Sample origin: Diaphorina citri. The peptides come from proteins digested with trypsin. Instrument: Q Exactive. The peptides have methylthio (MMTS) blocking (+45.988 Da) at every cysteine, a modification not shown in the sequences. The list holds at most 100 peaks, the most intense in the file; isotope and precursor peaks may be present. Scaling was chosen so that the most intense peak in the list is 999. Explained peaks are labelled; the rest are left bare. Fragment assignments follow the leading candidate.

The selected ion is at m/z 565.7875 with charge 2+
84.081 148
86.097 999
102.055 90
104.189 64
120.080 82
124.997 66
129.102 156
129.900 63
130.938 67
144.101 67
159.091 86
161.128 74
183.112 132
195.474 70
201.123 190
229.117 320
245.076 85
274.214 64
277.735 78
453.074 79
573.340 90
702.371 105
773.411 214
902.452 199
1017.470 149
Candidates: not identified
Observed mass: 1129.560 Da